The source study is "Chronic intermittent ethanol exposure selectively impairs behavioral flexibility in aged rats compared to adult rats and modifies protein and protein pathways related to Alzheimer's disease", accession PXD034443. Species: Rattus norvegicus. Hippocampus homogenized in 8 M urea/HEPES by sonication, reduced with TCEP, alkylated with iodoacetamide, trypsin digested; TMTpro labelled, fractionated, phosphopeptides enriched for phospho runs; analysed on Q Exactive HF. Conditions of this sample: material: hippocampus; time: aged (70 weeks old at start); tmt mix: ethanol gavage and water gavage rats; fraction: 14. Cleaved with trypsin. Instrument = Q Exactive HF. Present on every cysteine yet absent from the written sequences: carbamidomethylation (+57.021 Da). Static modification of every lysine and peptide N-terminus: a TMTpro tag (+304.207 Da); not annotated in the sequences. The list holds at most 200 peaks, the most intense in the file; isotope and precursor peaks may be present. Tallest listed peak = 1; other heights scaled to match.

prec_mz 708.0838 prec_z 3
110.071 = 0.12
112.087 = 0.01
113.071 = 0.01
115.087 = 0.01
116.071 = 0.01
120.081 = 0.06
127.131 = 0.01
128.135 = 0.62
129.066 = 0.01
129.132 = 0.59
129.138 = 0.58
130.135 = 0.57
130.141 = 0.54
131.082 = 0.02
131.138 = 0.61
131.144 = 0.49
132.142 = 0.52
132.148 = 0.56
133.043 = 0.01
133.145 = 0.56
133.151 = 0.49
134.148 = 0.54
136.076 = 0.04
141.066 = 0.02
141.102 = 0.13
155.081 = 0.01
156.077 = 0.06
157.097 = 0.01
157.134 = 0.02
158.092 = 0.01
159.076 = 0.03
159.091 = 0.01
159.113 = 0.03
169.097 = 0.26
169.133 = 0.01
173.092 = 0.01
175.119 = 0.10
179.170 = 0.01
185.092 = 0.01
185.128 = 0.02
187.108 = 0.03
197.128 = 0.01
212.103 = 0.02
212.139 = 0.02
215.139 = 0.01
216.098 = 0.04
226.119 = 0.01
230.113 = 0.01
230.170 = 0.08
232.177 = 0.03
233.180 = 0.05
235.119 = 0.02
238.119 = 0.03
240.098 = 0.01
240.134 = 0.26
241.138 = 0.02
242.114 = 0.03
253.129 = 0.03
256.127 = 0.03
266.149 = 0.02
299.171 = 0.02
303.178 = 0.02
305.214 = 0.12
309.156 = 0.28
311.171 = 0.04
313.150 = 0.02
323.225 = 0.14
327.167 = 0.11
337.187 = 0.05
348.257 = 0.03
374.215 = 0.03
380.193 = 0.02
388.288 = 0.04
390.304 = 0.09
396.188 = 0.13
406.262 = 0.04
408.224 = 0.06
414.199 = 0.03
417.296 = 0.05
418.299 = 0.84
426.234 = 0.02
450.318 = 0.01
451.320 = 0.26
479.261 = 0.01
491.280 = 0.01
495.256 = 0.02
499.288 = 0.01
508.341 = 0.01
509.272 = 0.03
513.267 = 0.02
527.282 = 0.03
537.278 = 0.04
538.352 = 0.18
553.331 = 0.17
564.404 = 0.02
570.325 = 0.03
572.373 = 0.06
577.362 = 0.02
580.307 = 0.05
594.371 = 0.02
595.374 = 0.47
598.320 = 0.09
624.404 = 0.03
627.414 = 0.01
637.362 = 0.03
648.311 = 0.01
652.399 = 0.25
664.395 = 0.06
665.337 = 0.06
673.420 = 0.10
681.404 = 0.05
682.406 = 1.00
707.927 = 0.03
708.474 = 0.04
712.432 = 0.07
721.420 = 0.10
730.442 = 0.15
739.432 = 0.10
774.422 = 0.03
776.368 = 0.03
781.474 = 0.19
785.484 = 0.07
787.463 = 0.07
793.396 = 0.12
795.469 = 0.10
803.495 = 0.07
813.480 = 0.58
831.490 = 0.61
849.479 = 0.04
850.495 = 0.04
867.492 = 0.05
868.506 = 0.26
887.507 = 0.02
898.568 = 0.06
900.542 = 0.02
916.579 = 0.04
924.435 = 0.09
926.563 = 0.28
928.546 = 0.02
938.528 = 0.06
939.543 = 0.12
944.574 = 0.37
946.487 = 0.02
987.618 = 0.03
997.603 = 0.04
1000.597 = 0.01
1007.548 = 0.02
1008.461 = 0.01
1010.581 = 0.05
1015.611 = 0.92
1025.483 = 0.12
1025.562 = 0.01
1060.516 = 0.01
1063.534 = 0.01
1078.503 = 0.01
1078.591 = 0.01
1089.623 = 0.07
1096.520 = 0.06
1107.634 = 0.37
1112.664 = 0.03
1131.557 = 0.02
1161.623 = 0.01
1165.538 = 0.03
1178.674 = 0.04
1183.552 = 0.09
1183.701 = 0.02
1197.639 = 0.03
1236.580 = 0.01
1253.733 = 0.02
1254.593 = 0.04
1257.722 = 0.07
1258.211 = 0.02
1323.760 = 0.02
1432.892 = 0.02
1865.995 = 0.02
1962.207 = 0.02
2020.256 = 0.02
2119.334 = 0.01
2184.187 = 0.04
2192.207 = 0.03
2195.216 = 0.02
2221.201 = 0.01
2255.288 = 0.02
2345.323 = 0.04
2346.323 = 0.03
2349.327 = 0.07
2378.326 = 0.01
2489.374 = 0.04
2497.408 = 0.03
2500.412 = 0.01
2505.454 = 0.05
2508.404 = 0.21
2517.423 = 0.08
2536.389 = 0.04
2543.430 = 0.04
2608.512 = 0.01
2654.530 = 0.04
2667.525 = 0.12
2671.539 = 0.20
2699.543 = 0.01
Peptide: IPGTGTLAPAASVSGSK - almost certain, 99%
Modifications: only the fixed ones; Monoisotopic mass: 2121.2291 Da; Mass error: +0.2 ppm; Share of listed intensity explained: 73%; Cleavages seen: 15 of 16; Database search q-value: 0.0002; From protein: Reticulon-2 (Rtn2, Q6WN19); Position in protein: 449-465; Protein's organism: Rattus norvegicus; Residues the ladder does not order: P2-G3
Ion assignments: 682.406 -> y4; 1015.611 -> b8; 418.299 -> b1; 128.135 -> reporter; 831.490 -> b6; 131.138 -> reporter; 129.132 -> reporter; 129.138 -> reporter; 813.480 -> b6-H2O; 130.135 -> reporter; 132.148 -> reporter; 133.145 -> reporter; 130.141 -> reporter; 134.148 -> reporter; 132.142 -> reporter; 131.144 -> reporter; 133.151 -> reporter; 595.374 -> y3; 1107.634 -> y9; 944.574 -> b7; 926.563 -> b7-H2O; 868.506 -> y6; 451.320 -> y1; 240.134 -> internal APA; 169.097 -> internal AP; 781.474 -> y5; 538.352 -> y2; 730.442 -> b5; 141.102 -> internal AP-CO; 305.214 -> whole tag; 939.543 -> y7; 327.167 -> internal PAAS; 673.420 -> b4; 390.304 -> a1; 803.495 -> a6; 712.432 -> b5-H2O; 1089.623 -> y9-H2O; 664.395 -> y4-H2O; 572.373 -> b3; 1010.581 -> y8; 997.603 -> b8-H2O; 916.579 -> a7; 1178.674 -> y10; 850.495 -> y6-H2O; 216.098 -> internal GTG; 311.171 -> internal APAA; 187.108 -> internal SV; 159.113 -> internal SV-CO; 987.618 -> a8; 159.076 -> internal GT; 1112.664 -> b9; 527.282 -> internal PGTGTL; 414.199 -> internal PGTGT; 131.082 -> internal GT-CO; 1183.701 -> b10; 513.267 -> internal PAASVS; 577.362 -> y3-H2O; 426.234 -> internal PAASV; 1323.760 -> b12-H2O; 212.103 -> internal AAS-H2O; 185.128 -> internal LA; 241.138 -> internal APA isotope; 141.066 -> internal GT-H2O; 157.134 -> internal LA-CO; 313.150 -> internal PGTG; 127.131 -> reporter; 155.081 -> internal PG; 197.128 -> internal TL-H2O; 215.139 -> internal TL; 230.113 -> internal AAS